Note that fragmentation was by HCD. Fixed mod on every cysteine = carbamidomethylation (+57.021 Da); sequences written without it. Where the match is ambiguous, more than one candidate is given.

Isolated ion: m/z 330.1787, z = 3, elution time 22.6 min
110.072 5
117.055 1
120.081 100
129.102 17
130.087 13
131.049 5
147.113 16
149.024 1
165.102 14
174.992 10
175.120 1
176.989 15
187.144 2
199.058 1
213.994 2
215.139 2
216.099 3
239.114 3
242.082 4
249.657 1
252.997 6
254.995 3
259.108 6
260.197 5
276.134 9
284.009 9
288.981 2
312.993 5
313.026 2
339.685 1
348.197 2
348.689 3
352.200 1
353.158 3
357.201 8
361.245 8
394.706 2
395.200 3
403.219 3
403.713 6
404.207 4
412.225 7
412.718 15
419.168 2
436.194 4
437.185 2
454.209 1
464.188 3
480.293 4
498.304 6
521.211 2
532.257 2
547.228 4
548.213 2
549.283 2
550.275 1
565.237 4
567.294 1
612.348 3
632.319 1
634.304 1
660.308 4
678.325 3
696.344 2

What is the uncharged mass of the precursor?
The m/z less the proton mass (1.00728), all multiplied by 3, is 987.514 Da.

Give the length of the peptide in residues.
8 residues.

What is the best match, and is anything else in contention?
#1 FQTNHTLK, 99%

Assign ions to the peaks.
147.113: y1 | 260.197: y2 | 361.245: y3 | 498.304: y4 | 249.657: y4(2+) | 612.348: y5 | 357.201: y6(2+) | 276.134: b2 | 129.102: y1-18 | 130.087: y1-17 | 480.293: y4-18 | 348.197: y6-18(2+) | 348.689: y6-17(2+) | 412.225: y7-18(2+) | 412.718: y7-17(2+) | 259.108: b2-17 | 187.144: internal TL-28 | 215.139: internal TL | 216.099: internal TN | 239.114: internal HT | 352.200: internal HTL | 353.158: internal TNH | 110.072: immonium H | 120.081: immonium F

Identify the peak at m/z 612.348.
The annotation at m/z 612.348 is y5, which stands for the last 5 residues (NHTLK), charge 1+.

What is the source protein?
Cystatin-F (CST7, O76096), residues 112 to 119.

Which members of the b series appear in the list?
b2.

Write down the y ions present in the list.
y1, y2, y3, y4, y5 and y6.